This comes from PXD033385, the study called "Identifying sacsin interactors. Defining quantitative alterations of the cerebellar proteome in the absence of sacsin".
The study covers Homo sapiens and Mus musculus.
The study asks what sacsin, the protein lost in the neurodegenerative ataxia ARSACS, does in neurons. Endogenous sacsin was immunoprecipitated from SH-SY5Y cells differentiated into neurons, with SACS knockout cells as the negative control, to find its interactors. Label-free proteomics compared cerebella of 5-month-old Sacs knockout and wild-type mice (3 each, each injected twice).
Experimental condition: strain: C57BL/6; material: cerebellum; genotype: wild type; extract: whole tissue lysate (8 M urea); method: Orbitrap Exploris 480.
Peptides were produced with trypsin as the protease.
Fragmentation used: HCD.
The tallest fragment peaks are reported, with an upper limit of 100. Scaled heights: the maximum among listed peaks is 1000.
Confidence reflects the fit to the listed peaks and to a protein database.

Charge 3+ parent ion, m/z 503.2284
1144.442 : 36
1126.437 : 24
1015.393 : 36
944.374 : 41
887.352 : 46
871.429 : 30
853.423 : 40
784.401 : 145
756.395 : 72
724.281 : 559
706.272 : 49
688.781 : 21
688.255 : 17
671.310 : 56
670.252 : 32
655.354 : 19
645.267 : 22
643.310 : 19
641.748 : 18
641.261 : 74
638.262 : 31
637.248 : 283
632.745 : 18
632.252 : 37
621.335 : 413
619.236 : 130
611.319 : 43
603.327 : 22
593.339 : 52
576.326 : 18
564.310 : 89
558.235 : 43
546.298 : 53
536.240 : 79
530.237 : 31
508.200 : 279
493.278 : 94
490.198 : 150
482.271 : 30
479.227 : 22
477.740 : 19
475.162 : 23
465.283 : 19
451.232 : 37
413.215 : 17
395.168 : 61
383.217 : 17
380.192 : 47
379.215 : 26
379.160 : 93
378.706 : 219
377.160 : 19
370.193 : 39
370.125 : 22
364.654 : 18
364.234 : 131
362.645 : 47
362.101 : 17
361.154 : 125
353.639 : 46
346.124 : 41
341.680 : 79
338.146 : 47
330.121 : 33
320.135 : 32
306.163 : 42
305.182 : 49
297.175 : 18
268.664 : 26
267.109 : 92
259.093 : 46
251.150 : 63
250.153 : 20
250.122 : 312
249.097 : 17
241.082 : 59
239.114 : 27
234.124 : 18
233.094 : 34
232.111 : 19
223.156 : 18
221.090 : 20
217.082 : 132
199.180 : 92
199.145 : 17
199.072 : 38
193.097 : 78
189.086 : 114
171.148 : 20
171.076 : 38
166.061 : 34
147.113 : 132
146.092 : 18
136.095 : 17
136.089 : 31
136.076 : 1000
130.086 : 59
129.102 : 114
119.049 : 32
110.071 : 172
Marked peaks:
mz,ion
110.071,imm. H
129.102,y1-18
130.086,y1-17
136.076,imm. Y
147.113,y1
189.086,internal-SE-28
193.097,internal-GY-28
199.072,internal-SE-18
199.180,a2
217.082,internal-SE
221.090,internal-GY
223.156,internal-IH-28
232.111,y2-18
233.094,y2-17
239.114,internal-HE-28
241.082,internal-EE-18
249.097,internal-HE-18
250.122,y2
251.150,internal-IH
259.093,internal-EE
267.109,internal-HE
320.135,internal-HEA-18
338.146,internal-HEA
346.124,internal-SEE
353.639,y6-18^2+
361.154,y3-18
362.101,internal-EEC
362.645,y6^2+
364.234,b3
379.160,y3
380.192,internal-IHE
395.168,internal-HEAG
451.232,internal-IHEA
465.283,a4
490.198,y4-18
493.278,b4
508.200,y4
546.298,b5-18
564.310,b5
593.339,a6
603.327,b6-18
619.236,y5-18
621.335,b6
632.252,y11-18^2+
632.745,y11-17^2+
637.248,y5
641.261,y11^2+
688.781,y12-18^2+
706.272,y6-18
724.281,y6
784.401,b7
853.423,b8-18
871.429,b8
887.352,y7
944.374,y8
1015.393,y9
1126.437,y10-18
1144.442,y10
Assignment: IIHEAGYSEEECK
Confidence: firm
Other candidates: none
Matched intensity: 81% | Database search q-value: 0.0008 | Source protein: Guanine nucleotide-binding protein G(i) subunit alpha-1 (GNAI1, P63096) | Residues: 55-67